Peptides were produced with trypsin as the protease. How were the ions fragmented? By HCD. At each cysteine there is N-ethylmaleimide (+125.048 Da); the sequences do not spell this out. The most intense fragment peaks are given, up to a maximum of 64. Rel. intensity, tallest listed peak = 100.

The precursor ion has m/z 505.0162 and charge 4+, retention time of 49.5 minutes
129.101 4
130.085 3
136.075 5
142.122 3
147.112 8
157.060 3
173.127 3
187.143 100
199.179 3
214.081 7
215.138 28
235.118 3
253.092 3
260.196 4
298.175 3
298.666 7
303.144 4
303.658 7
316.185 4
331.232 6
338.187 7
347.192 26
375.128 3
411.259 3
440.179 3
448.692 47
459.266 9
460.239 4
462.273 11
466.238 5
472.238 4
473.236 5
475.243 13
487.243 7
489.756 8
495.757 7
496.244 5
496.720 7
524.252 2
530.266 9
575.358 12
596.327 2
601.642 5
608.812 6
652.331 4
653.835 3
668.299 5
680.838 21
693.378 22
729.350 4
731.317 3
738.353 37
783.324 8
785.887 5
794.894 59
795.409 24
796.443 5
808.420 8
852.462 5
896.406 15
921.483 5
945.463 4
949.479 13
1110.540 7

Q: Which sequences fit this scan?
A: TITIIDGSGTLHDPHGINR (high)

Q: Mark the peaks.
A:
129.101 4 unassigned
130.085 3 unassigned
136.075 5 unassigned
142.122 3 unassigned
147.112 8 unassigned
157.060 3 unassigned
173.127 3 unassigned
187.143 100 a2
199.179 3 unassigned
214.081 7 unassigned
215.138 28 b2
235.118 3 PH internal
253.092 3 HD internal
260.196 4 unassigned
298.175 3 b3-H2O
298.666 7 y5 2+
303.144 4 unassigned
303.658 7 unassigned
316.185 4 b3
331.232 6 unassigned
338.187 7 unassigned
347.192 26 y6 2+
375.128 3 unassigned
411.259 3 b4-H2O
440.179 3 unassigned
448.692 47 unassigned
459.266 9 y4
460.239 4 unassigned
462.273 11 unassigned
466.238 5 unassigned
472.238 4 unassigned
473.236 5 y8 2+
475.243 13 unassigned
487.243 7 unassigned
489.756 8 unassigned
495.757 7 unassigned
496.244 5 unassigned
496.720 7 unassigned
524.252 2 unassigned
530.266 9 y15 3+
575.358 12 unassigned
596.327 2 y5
601.642 5 y17 3+
608.812 6 y11 2+
652.331 4 y12 2+
653.835 3 b13-H2O 2+
668.299 5 unassigned
680.838 21 y13 2+
693.378 22 y6
729.350 4 y14-H2O 2+
731.317 3 unassigned
738.353 37 y14 2+
783.324 8 unassigned
785.887 5 y15-H2O 2+
794.894 59 y15 2+
795.409 24 unassigned
796.443 5 unassigned
808.420 8 unassigned
852.462 5 unassigned
896.406 15 unassigned
921.483 5 unassigned
945.463 4 y8
949.479 13 unassigned
1110.540 7 unassigned

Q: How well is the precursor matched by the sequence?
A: That is an error of -1.6 ppm, since the calculated m/z is 505.0170.

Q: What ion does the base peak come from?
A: That peak, m/z 187.143, is a2: the first 2 residues (TI), charge 1+, minus CO.

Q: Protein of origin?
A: NAD-specific glutamate dehydrogenase (RHTO0S_09e04830g, A0A061B3U6, Rhodotorula toruloides), residues 735 to 753 (shared; other genes: 1).

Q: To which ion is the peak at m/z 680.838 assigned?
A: That peak, m/z 680.838, is y13 2+: the last 13 residues (GSGTLHDPHGINR), charge 2+.